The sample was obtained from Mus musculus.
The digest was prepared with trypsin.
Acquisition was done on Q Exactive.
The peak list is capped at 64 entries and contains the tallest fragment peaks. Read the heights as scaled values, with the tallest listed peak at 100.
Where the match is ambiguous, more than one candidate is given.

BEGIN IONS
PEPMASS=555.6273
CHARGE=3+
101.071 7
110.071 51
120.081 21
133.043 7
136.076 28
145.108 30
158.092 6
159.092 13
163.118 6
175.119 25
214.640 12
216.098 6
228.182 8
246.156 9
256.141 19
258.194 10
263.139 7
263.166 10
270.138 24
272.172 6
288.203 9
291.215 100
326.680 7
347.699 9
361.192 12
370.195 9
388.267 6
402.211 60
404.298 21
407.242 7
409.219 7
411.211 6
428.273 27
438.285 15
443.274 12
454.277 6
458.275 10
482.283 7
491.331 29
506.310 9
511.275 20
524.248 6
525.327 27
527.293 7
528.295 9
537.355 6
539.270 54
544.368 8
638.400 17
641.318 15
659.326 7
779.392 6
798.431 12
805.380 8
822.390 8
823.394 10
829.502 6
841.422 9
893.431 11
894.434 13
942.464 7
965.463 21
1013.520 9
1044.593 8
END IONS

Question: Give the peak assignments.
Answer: y1 at 291.215 | y2 at 404.298 | y3 at 491.331 | y4 at 638.400 | y5 at 798.431 | y7 at 1013.520 | b3 at 402.211 | b4 at 539.270 | b4 2+ at 270.138 | b5 2+ at 326.680 | b6 2+ at 370.195 | b6-H2O 2+ at 361.192 | a4 at 511.275 | internal SQ at 216.098 | immonium Q at 101.071 | immonium H at 110.071 | immonium F at 120.081 | immonium C(cam) at 133.043 | whole tag at 145.108

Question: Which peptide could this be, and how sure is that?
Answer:
1. [iTRAQ4plex]-AADHISQC[Carbamidomethyl]FSLK[iTRAQ4plex] (confidence 0.99)